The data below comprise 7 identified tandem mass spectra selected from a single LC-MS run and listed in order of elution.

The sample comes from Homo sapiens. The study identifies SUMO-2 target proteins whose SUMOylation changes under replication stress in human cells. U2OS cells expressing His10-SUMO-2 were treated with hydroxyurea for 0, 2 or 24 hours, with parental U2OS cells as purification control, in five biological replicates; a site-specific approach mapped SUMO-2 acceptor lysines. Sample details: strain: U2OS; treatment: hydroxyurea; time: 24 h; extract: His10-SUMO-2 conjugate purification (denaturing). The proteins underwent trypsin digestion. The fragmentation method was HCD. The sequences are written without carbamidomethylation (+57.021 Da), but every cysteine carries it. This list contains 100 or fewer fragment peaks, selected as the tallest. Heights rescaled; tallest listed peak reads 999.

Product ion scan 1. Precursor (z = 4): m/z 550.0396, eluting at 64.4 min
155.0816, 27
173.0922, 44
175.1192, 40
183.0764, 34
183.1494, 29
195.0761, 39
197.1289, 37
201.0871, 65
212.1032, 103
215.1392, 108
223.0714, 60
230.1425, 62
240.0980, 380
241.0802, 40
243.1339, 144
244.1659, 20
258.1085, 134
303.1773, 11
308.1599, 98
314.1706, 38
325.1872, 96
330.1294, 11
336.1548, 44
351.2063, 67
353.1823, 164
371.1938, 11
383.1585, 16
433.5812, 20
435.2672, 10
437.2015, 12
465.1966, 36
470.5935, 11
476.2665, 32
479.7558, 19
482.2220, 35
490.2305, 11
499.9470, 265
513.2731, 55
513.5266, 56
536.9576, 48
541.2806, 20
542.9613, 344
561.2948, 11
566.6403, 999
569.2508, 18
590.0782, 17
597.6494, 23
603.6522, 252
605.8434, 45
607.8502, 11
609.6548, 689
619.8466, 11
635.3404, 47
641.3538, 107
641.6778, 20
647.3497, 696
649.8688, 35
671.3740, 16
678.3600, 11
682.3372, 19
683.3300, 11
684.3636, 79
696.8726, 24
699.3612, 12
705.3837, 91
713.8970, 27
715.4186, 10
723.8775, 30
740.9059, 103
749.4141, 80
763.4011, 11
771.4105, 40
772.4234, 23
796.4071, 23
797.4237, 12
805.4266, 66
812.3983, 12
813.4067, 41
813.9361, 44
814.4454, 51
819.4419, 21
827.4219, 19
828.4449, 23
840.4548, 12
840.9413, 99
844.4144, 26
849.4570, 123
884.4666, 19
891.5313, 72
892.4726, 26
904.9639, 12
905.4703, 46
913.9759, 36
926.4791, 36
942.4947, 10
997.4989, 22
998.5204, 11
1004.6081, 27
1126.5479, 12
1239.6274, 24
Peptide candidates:
* EQLEAEAQALRQELERQR 99%
Mass error: +2.1 ppm | Share of listed intensity explained: 72%
Identified fragments: 175.1192 = y1, 303.1773 = y2, 230.1425 = y3^2, 351.2063 = y5^2, 479.7558 = y7^2, 649.8688 = y10^2, 433.5812 = y10^3, 713.8970 = y11^2, 476.2665 = y11^3, 749.4141 = y12^2, 499.9470 = y12^3, 813.9361 = y13^2, 542.9613 = y13^3, 849.4570 = y14^2, 566.6403 = y14^3, 913.9759 = y15^2, 609.6548 = y15^3, 647.3497 = y16^3, 258.1085 = b2, 371.1938 = b3, 1239.6274 = b11, 641.3538 = y10-17^2, 705.3837 = y11-17^2, 740.9059 = y12-17^2, 840.4548 = y14-18^2, 840.9413 = y14-17^2, 904.9639 = y15-18^2, 905.4703 = y15-17^2, 240.0980 = b2-18, 241.0802 = b2-17, 353.1823 = b3-18, 482.2220 = b4-18, 796.4071 = b14-18^2, 173.0922 = int EA-28, 183.0764 = int EA-18, 201.0871 = int EA, 215.1392 = int LE-28, 243.1339 = int LE, 314.1706 = int LEA, 330.1294 = int EAE

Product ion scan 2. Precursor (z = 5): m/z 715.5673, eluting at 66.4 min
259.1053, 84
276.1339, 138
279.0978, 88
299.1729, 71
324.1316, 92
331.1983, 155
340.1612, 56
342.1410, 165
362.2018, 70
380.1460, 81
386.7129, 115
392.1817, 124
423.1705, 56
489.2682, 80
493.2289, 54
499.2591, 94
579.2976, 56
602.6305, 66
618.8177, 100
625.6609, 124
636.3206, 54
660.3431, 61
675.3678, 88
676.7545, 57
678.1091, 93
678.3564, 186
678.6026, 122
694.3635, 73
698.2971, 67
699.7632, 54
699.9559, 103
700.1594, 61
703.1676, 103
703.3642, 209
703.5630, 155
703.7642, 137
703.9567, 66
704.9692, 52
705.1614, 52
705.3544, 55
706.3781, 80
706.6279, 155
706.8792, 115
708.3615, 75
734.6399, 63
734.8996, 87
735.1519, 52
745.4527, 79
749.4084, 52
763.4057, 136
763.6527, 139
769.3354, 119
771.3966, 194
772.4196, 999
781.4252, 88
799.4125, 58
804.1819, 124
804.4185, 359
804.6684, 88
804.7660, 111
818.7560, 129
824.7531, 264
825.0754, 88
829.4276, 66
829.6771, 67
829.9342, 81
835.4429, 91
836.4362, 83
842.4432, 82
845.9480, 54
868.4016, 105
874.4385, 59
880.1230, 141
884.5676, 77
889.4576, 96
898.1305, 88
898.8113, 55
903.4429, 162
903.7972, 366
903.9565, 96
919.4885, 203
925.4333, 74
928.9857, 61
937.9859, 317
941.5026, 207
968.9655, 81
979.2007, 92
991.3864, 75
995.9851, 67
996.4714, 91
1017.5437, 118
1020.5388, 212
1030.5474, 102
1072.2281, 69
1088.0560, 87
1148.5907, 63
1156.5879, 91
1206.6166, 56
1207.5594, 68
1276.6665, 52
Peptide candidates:
* (+43.01)-NTTYDLIANIVHDGKPSEGSYRIHVLHHGTGK selected as M+1 90%
Share of listed intensity explained: 38%
Identified fragments: 362.2018 = y4, 499.2591 = y5, 636.3206 = y6, 749.4084 = y7, 781.4252 = y14^2, 845.9480 = y15^2, 889.4576 = y16^2, 937.9859 = y17^2, 625.6609 = y17^3, 1030.5474 = y19^2, 1088.0560 = y20^2, 1156.5879 = y21^2, 771.3966 = y21^3, 804.4185 = y22^3, 880.1230 = y24^3, 903.7972 = y25^3, 941.5026 = y26^3, 979.2007 = y27^3, 1017.5437 = y28^3, 259.1053 = b2, 772.4196 = y14-18^2, 928.9857 = y17-18^2, 342.1410 = b3-18, 299.1729 = int IAN, 380.1460 = int TYD, 392.1817 = int YDL, 493.2289 = int TYDL

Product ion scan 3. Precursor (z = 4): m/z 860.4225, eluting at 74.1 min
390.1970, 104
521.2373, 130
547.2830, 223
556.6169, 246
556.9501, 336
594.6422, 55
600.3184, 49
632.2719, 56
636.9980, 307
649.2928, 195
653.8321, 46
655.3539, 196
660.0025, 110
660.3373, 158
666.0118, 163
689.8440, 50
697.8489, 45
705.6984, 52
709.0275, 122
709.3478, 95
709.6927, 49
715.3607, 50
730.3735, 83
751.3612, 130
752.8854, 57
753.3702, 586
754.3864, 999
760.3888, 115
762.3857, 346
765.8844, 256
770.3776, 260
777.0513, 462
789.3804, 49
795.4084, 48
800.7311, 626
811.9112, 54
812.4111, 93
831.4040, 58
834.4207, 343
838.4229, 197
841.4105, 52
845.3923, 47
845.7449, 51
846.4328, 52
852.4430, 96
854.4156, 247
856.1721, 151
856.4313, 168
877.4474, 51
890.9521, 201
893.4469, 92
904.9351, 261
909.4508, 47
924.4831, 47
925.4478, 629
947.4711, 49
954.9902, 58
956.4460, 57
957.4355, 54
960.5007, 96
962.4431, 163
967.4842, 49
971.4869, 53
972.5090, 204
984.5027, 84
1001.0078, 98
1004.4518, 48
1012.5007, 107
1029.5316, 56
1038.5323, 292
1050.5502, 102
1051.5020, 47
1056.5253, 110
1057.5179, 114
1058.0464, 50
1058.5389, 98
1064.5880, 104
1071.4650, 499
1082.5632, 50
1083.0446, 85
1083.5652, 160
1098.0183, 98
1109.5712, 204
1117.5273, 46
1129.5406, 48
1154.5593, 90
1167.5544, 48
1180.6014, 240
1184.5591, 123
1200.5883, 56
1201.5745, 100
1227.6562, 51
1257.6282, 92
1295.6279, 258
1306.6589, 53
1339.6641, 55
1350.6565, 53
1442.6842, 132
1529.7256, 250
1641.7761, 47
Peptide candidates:
* MRLTVPCRALTCAHLQSFDAALYLQMNEK selected as M+1 85%
Share of listed intensity explained: 48%
Identified fragments: 390.1970 = y3, 521.2373 = y4, 649.2928 = y5, 762.3857 = y6, 925.4478 = y7, 1038.5323 = y8, 1109.5712 = y9, 1180.6014 = y10, 1295.6279 = y11, 1442.6842 = y12, 1529.7256 = y13, 660.3373 = y17^3, 730.3735 = b12^2, 765.8844 = b13^2, 834.4207 = b14^2, 556.6169 = b14^3, 890.9521 = b15^2, 954.9902 = b16^2, 636.9980 = b16^3, 666.0118 = b17^3, 1129.5406 = b19^2, 753.3702 = b19^3, 777.0513 = b20^3, 1200.5883 = b21^2, 800.7311 = b21^3, 838.4229 = b22^3, 632.2719 = y5-17, 841.4105 = b7-17, 556.9501 = b14^3+i

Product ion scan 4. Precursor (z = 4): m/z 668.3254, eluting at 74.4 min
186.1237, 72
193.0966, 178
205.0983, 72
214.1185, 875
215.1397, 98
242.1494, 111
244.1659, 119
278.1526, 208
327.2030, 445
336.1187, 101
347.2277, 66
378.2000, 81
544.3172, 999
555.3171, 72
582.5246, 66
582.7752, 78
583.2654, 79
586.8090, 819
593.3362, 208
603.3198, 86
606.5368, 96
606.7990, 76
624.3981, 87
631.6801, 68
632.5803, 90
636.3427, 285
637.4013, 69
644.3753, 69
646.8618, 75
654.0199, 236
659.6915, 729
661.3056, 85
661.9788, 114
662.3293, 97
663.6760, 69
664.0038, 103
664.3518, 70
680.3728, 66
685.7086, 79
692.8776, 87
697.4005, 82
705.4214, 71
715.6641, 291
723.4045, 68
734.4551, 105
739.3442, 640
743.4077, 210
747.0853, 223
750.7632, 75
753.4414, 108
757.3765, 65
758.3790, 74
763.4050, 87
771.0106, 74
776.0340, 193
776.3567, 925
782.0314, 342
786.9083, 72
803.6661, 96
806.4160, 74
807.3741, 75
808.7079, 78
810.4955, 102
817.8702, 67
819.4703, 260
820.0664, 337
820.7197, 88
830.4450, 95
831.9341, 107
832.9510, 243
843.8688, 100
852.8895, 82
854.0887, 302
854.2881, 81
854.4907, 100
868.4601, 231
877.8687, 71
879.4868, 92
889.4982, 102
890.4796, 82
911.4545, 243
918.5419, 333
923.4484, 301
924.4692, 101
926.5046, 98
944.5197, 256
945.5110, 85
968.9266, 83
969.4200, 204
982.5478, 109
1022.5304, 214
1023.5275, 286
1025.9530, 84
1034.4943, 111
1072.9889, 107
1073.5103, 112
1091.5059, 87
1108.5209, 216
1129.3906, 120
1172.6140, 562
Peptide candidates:
* (+43.01)-GLLQAYCCHNHADERVLQALMK 90%
Mass error: +3.7 ppm | Share of listed intensity explained: 25%
Identified fragments: 278.1526 = y2, 544.3172 = y9^2, 911.4545 = y15^2, 661.3056 = y16^3, 1072.9889 = y17^2, 715.6641 = y17^3, 1108.5209 = y18^2, 739.3442 = y18^3, 782.0314 = y19^3, 214.1185 = b2, 327.2030 = b3, 186.1237 = a2

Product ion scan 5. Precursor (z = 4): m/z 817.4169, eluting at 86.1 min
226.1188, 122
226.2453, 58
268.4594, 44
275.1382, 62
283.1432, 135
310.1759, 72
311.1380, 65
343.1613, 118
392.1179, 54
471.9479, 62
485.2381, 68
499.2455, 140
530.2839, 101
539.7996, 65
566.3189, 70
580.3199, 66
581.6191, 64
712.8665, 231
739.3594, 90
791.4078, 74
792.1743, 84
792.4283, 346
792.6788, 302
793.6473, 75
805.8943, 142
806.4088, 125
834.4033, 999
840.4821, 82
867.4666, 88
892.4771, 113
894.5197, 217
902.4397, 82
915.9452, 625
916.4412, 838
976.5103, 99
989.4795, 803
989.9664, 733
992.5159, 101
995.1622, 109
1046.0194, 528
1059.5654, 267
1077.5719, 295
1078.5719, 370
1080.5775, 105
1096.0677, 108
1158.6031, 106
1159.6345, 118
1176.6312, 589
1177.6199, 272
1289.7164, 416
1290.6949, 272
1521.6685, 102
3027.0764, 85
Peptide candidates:
* ADAQLLLHNTVIFYGADSEQADIARMLYK 90%
Mass error: -1.7 ppm | Share of listed intensity explained: 63%
Identified fragments: 310.1759 = y2, 894.5197 = y7, 1080.5775 = y9, 712.8665 = y12^2, 805.8943 = y14^2, 834.4033 = y15^2, 915.9452 = y16^2, 989.4795 = y17^2, 1046.0194 = y18^2, 499.2455 = b5, 976.5103 = b9, 1077.5719 = b10, 1176.6312 = b11, 1289.7164 = b12, 992.5159 = y8-17, 1059.5654 = b10-18, 530.2839 = b10-18^2, 580.3199 = b11-17^2, 283.1432 = int FY-28, 311.1380 = int FY, 916.4412 = y16^2+i, 1078.5719 = b10+i

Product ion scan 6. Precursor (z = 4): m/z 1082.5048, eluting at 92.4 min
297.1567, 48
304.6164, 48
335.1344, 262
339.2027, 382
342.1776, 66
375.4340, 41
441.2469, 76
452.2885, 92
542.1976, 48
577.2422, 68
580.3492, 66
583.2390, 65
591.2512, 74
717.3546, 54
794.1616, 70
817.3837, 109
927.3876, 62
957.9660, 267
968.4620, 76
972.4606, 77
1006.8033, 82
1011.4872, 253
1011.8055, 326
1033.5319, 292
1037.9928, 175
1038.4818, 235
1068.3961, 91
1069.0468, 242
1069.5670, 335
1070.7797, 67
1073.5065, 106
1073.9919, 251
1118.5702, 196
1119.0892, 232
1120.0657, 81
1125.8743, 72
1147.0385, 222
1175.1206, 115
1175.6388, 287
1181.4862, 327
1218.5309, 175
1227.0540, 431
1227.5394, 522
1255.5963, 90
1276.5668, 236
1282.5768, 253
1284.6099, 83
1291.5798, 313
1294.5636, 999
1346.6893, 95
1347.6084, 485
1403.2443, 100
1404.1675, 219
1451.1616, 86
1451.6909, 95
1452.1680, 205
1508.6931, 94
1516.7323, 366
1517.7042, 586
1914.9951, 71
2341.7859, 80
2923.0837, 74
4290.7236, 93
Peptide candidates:
* EATDDGHNNNLLPQIIQCFACPNCFLLFSRKEECSK selected as M+1 90%
Share of listed intensity explained: 45%
Identified fragments: 957.9660 = y15^2, 1037.9928 = y16^2, 1073.5065 = y17^2, 1147.0385 = y18^2, 1227.0540 = y19^2, 1347.6084 = y21^2, 1404.1675 = y22^2, 1516.7323 = y24^2, 1011.4872 = y24^3, 1068.3961 = b10, 1181.4862 = b11, 591.2512 = b11^2, 1294.5636 = b12, 1218.5309 = y19-17^2, 1282.5768 = y20-17^2, 1276.5668 = b12-18, 339.2027 = int LPQ, 342.1776 = int NNL, 452.2885 = int LLPQ, 580.3492 = int PQIIQ

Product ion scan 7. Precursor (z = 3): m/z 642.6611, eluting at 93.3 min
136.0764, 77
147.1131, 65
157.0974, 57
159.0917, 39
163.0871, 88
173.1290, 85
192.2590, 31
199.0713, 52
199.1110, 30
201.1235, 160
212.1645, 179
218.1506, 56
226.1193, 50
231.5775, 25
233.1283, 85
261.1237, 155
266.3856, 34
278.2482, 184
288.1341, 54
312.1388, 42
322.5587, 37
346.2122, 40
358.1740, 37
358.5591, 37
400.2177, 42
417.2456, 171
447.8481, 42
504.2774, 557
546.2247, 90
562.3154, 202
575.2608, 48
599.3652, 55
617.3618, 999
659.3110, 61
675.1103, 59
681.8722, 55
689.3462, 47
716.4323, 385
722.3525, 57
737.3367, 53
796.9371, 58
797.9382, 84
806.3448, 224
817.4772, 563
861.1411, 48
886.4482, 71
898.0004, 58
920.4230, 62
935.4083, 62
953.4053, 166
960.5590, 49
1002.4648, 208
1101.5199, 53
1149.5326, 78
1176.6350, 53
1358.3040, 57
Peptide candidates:
* (+43.01)-FPYPTMSEITVLSAQAK 99%
Mass error: +0.5 ppm | Share of listed intensity explained: 57%
Identified fragments: 147.1131 = y1, 218.1506 = y2, 346.2122 = y3, 417.2456 = y4, 504.2774 = y5, 617.3618 = y6, 716.4323 = y7, 817.4772 = y8, 288.1341 = b2, 201.1235 = y2-17, 400.2177 = y4-17, 163.0871 = a1, 233.1283 = int PY-28, 261.1237 = int PY, 358.1740 = int PYP, 546.2247 = int PTMSE, 659.3110 = int PTMSEI, 136.0764 = imm. Y